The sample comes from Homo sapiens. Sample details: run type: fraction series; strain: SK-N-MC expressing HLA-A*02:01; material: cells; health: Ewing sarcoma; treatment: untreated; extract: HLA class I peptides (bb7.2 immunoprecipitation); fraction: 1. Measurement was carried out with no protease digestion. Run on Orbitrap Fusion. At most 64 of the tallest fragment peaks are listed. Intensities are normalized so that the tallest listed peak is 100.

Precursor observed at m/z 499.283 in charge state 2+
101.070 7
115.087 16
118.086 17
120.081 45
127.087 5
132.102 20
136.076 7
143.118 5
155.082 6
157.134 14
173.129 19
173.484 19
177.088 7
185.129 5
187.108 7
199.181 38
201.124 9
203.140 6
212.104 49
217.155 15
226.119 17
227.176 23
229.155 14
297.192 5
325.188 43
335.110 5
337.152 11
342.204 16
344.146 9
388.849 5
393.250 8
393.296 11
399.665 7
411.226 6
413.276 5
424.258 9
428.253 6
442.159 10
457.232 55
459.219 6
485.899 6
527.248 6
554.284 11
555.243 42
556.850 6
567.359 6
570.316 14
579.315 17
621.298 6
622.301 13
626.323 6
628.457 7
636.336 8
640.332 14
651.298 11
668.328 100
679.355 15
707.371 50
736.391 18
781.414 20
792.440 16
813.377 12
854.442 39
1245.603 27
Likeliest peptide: IIDDPNLVV
Match confidence: 50%
Close rivals: LLDDPNLVV (prob. 50%)
These differ only by I and L, which have the same mass.
Labelled peaks under the best match: 668.328 = b6, 457.232 = b4, 325.188 = internal PNL, 199.181 = a2, 227.176 = b2, 781.414 = b7, 118.086 = y1, 342.204 = b3, 217.155 = y2, 640.332 = a6, 554.284 = b5, 651.298 = b6-NH3, 442.159 = internal DDPN, 344.146 = internal IDD, 424.258 = internal PNLV